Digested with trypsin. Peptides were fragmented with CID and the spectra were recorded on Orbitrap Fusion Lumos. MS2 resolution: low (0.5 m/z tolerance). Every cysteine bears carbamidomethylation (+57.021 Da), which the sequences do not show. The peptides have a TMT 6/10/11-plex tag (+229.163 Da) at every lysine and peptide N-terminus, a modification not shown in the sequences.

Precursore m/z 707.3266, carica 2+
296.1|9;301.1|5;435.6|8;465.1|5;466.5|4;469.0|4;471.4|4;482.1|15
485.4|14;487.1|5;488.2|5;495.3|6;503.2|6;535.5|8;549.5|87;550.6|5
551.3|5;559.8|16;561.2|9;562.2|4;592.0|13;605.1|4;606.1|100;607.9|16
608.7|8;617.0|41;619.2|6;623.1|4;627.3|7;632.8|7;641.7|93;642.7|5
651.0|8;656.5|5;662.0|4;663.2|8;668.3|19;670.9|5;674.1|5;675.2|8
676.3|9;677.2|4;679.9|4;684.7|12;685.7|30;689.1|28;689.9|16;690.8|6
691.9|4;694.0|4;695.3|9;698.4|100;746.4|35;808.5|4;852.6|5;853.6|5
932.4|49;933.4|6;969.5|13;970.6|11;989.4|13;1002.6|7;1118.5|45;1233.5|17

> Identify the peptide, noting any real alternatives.
TTANEWGENY
Conf.: high, 99%

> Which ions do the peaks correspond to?
| m/z | ion |
|---|---|
| 296.1 | y2 |
| 482.1 | y4 |
| 668.3 | y5 |
| 503.2 | b3 |
| 746.4 | b5 |
| 932.4 | b6 |
| 989.4 | b7 |
| 1118.5 | b8 |
| 465.1 | y4-NH3 |
| 698.4 | prec-H2O++ |
| 933.4 | b6 isotope |

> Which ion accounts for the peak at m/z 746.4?
For m/z 746.4, the assignment is b5: the first 5 residues (TTANE), charge 1+.

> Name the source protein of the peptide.
Glycogen [starch] synthase, liver (Gys2, P17625), residues 54 to 63.

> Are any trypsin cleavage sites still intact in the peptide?
None were missed.

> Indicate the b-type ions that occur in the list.
b3, b5, b6, b7 and b8.